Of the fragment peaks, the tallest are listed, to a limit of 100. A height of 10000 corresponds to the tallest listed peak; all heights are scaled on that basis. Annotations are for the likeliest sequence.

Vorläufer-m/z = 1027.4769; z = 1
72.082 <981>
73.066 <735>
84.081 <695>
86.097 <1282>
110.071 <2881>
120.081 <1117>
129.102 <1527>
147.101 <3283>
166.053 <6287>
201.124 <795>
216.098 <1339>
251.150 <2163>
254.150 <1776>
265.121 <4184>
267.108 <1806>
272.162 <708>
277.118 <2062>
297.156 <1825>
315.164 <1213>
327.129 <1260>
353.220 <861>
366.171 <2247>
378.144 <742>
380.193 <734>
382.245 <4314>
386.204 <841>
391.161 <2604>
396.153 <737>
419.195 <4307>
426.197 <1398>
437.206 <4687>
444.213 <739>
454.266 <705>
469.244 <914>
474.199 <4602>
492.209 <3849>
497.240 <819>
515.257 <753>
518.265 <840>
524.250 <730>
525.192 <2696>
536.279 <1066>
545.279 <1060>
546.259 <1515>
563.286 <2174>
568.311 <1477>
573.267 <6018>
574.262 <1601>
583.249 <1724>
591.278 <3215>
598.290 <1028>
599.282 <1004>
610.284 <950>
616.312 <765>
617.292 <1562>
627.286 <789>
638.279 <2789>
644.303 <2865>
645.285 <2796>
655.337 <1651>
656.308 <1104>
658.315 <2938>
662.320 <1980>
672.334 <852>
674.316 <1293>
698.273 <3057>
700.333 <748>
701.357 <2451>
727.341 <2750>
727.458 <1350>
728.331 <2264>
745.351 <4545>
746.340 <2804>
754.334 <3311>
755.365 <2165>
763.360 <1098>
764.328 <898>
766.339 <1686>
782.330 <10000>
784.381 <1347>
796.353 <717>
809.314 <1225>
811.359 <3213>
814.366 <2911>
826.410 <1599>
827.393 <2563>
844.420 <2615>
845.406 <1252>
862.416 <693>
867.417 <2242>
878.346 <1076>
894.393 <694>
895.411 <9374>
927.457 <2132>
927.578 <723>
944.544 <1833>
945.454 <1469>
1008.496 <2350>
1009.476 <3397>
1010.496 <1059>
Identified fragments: 166.053: y1 +M(ox); 265.121: y2 +V; 366.171: y3 +T; 437.206: y4 +A; 536.279: y5 +V; 277.118: b2 +FE; 391.161: b3 +N; 492.209: b4 +T; 591.278: b5 +V; 662.320: b6 +A; 763.360: b7 +T; 201.124: y2-CH4SO; 419.195: y4-H2O; 518.265: y5-H2O; 474.199: b4-H2O; 573.267: b5-H2O; 644.303: b6-H2O; 645.285: b6-NH3; 745.351: b7-H2O; 746.340: b7-NH3; 844.420: b8-H2O; 845.406: b8-NH3; 563.286: a5; 254.150: int TVA-H2O; 272.162: int TVA; 297.156: int NTV-H2O; 315.164: int NTV; 386.204: int NTVA; 72.082: V immonium; 120.081: F immonium
Call: FENTVATVM(ox)
Chance of being right: 99%
Modifications: oxidation on M9 | Elemental formula: C44H70N10O16S | Monoisotopic mass: 1026.4692 Da | Intensity explained: 38% | Bonds covered: 7 of 8 | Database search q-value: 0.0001 | Protein match: Alanine--tRNA ligase, cytoplasmic (AARS1, P49588) | Protein positions: 499-507 | Protein's organism: Homo sapiens | Order taken from the database: F1-E2

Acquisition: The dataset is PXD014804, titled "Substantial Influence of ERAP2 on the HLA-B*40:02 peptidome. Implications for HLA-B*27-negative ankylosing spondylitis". The origin of the sample is Homo sapiens. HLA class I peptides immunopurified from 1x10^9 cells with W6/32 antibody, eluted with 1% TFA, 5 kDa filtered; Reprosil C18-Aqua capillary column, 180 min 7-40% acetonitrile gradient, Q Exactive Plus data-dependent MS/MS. Sample conditions: strain: HMy2.C1R transfected with HLA-B*40:02; material: B lymphoblastoid cells; extract: HLA class I-bound peptides (W6/32 immunoaffinity, acid elution). Note that the peptides were measured with no protease digestion. The technique used to fragment the peptides was HCD.